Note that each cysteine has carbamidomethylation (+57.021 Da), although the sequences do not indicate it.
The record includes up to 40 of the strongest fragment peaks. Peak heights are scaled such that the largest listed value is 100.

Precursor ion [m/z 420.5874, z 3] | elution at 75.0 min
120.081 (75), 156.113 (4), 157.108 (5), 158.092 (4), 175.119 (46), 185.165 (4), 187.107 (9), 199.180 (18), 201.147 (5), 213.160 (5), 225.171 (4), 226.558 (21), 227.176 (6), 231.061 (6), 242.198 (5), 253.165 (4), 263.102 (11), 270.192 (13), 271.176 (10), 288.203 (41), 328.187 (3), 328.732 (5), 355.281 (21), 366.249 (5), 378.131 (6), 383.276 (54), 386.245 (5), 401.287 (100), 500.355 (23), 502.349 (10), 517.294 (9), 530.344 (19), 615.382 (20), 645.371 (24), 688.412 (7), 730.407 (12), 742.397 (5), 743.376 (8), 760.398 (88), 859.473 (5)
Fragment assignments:
  401.287 y3
  760.398 b6
  120.081 F immonium
  383.276 b3
  175.119 y1
  288.203 y2
  645.371 b5
  500.355 y4
  355.281 a3
  615.382 y5
  530.344 b4
  199.180 LI-CO internal
  270.192 b2
  730.407 y6
  263.102 FD internal
  271.176 y2-NH3
  502.349 a4
  743.376 b6-NH3
  231.061 DD internal
  227.176 LI internal
  378.131 FDD internal
  859.473 b7
  366.249 b3-NH3
  201.147 y3++
  213.160 VL internal
  157.108 y1-H2O
  242.198 a2
  185.165 VL-CO internal
  253.165 b2-NH3
  158.092 y1-NH3
  328.187 DVL internal
Peptide: RLIFDDVLIR
Assignment confidence: near certain
Elemental formula: C58H98N16O15; Calculated mass: 1258.7398 Da; Matched intensity: 90%; Bond coverage: 8 of 9; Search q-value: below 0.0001; Organism: Fervidobacterium pennivorans; Precursor neutral mass: 1258.740 Da

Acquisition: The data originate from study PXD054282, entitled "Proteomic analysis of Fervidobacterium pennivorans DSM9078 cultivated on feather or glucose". Taxon: Fervidobacterium pennivorans DSM 9078. Recorded for this sample: strain: DSM 9078; genome: CP003260. Digest: trypsin. Analysis was carried out on Orbitrap Exploris 480.